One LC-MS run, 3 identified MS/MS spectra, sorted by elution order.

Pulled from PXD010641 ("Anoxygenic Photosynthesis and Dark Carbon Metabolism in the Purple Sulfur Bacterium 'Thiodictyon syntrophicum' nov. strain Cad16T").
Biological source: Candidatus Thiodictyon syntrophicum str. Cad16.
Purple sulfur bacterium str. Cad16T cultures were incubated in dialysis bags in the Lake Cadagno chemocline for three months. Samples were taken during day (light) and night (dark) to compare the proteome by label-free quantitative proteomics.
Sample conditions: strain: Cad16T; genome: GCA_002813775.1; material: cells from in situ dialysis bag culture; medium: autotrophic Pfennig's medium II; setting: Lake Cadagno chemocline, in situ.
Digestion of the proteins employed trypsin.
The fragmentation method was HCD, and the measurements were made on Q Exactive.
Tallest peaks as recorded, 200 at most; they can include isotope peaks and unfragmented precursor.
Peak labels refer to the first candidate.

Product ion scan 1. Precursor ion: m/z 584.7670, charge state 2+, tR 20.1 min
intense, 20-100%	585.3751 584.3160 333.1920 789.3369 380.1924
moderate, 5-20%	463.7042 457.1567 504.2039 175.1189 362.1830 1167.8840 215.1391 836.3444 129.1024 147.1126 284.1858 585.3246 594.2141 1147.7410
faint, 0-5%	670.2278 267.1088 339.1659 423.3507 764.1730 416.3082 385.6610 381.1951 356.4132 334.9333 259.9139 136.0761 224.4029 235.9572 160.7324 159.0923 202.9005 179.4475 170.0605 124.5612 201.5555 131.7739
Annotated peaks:
y_1-H2O: 129.1024
y_1: 147.1126
imm W: 159.0923
a_2: 215.1391
int. EH: 267.1088
y_2: 333.1920
b_3-H2O: 362.1830
b_3: 380.1924
b_3 13C: 381.1951
int. PEDD: 457.1567
y_7++: 463.7042
y_6: 789.3369
b_7: 836.3444
Assignment: IEHPEDDWK
P(correct): 99%
Precursor neutral mass: 1167.519 Da | Residues the ladder does not order: I1-E2, P4-D7

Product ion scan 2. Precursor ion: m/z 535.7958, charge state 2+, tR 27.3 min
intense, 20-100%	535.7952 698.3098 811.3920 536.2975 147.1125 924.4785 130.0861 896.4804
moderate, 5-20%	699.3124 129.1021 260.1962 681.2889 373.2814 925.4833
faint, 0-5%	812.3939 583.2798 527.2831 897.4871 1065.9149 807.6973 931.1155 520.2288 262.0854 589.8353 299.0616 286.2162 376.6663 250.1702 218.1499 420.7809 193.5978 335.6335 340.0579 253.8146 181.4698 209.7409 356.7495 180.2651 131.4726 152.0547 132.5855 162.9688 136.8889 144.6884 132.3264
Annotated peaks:
y_1-H2O: 129.1021
y_1-NH3: 130.0861
y_1: 147.1125
y_2: 260.1962
y_3: 373.2814
precursor-NH3++: 527.2831
precursor++: 535.7952
precursor++ 13C: 536.2975
b_5: 583.2798
b_6-NH3: 681.2889
b_6: 698.3098
b_6 13C: 699.3124
b_7: 811.3920
b_7 13C: 812.3939
a_8: 896.4804
a_8 13C: 897.4871
b_8: 924.4785
b_8 13C: 925.4833
Assignment: RPEAEDLLK
P(correct): 99%
Precursor neutral mass: 1069.577 Da | Residues the ladder does not order: R1-E5

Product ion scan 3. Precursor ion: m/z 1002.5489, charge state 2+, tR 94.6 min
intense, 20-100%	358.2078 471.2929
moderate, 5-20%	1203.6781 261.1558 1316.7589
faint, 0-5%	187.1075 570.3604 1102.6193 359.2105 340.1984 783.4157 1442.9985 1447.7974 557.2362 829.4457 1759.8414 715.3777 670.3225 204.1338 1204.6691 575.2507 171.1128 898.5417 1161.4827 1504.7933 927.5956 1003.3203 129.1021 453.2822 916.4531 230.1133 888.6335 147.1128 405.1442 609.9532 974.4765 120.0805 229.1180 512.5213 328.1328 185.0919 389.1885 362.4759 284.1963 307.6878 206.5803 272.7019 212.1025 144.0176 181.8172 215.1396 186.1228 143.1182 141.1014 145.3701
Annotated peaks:
imm F: 120.0805
y_1-H2O: 129.1021
a_2: 143.1182
y_1: 147.1128
b_2: 171.1128
y_2-H2O: 186.1228
y_2-NH3: 187.1075
y_2: 204.1338
int. PGG: 212.1025
int. IT: 215.1396
int. ID: 229.1180
y_3: 261.1558
b_3: 284.1963
y_4-H2O: 340.1984
y_4: 358.2078
y_4 13C: 359.2105
int. DGTM: 405.1442
y_5: 471.2929
y_6: 570.3604
b_7-H2O: 670.3225
y_9: 898.5417
y_11: 1102.6193
y_12: 1203.6781
y_13: 1316.7589
y_14: 1447.7974
Assignment: GLIDGTMITGFNTLVIPGGK
P(correct): 99%
Precursor neutral mass: 2003.083 Da | Residues the ladder does not order: G1-L2, D4-T6, G10-F11, N12-L14